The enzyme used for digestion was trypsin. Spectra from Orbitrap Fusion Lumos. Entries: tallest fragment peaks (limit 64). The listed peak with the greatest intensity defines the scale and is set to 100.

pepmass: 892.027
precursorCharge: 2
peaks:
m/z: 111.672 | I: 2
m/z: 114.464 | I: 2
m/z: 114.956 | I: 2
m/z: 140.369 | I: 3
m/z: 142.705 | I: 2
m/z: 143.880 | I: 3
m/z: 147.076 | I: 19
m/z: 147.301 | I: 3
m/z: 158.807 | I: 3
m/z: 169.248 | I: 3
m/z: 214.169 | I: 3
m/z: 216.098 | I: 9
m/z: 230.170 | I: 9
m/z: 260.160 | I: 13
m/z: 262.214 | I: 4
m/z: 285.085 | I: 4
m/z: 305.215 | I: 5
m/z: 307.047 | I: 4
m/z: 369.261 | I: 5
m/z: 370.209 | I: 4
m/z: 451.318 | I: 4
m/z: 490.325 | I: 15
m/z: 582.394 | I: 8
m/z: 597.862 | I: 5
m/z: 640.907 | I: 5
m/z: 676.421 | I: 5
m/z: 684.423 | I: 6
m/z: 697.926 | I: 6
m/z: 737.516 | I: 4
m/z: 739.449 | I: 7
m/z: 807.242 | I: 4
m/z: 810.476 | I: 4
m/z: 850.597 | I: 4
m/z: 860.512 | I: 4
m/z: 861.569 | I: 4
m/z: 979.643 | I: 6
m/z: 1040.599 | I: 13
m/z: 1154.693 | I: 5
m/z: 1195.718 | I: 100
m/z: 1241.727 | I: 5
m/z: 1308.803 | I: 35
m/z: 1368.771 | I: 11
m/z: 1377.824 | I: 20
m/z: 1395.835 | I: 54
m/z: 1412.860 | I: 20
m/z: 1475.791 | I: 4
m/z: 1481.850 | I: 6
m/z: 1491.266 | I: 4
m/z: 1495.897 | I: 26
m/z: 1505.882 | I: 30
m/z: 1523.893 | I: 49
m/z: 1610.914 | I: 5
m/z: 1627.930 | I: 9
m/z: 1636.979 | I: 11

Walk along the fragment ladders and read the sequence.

A neutral mass of 1782.039 Da follows from the precursor at m/z 892.027 with charge 2+.

b ladder from the N-terminus, baseline proton = 1.007:
b1 737.516: +736.509 = K(+304.21) with the terminal +304.21
b2 850.597: +113.081 = L/I
b3 979.643: +129.046 = E
b5 1195.718: +216.075 = a gap (could be C + L/I, or D + T, or E + S, in either order)
b6 1308.803: +113.085 = L/I
b7 1395.835: +87.032 = S
b8 1523.893: +128.058 = Q
b9 1636.979: +113.086 = L/I
From the last b ion to the whole peptide (MH+ - H2O): 128.06 = Q

Reading, N- to C-terminus: [+304.2071]-K[+304.2071]LE<216.075>LSQLQ (unresolved stretches are given as masses). L is written for L/I.

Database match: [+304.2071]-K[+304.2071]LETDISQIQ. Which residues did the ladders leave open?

216.075 = TD (calculated 216.075)
Total: 1782.038 Da calculated, 1782.039 Da from the precursor.

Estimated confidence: 99%
Fragment ions: b(5) at 1195.718 | b(7) at 1395.835 | b(8) at 1523.893 | b(6) at 1308.803 | b(8)-H2O at 1505.882 | a(8) at 1495.897 | b(7)-H2O at 1377.824 | y(1) at 147.076 | y(2) at 260.160 | b(9) at 1636.979 | internal-SQ at 216.098 | b(3) at 979.643 | cleaved tag at 305.215 | b(9)-NH3^2 at 810.476 | b(2) at 850.597 | y(3)-H2O at 370.209 | b(1) at 737.516